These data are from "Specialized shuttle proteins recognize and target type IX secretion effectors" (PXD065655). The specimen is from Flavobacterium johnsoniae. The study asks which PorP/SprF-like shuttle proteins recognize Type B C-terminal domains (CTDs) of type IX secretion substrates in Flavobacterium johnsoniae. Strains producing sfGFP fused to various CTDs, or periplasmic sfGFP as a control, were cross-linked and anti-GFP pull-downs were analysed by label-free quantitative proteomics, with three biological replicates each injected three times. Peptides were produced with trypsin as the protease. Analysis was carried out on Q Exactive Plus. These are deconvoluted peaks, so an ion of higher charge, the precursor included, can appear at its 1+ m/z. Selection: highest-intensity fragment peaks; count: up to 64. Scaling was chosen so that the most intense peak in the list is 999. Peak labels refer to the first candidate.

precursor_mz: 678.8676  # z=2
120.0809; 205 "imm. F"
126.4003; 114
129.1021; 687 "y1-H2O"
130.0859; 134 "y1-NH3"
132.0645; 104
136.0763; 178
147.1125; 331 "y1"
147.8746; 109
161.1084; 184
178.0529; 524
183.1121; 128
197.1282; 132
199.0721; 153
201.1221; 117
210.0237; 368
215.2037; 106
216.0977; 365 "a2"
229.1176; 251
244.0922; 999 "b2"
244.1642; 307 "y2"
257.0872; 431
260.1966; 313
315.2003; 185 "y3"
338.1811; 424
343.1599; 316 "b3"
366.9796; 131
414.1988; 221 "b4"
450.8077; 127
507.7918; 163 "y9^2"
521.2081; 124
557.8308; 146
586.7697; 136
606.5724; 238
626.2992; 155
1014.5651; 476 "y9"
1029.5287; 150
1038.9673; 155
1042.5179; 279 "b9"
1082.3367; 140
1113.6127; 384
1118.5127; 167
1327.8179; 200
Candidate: GE[Carbamidomethyl]VAFLRPDAPK
Confidence in the match: 35%
Alternatives: [Carbamidomethyl]-GEVAFLRPDAPK (prob. 35%); other (prob. 30%)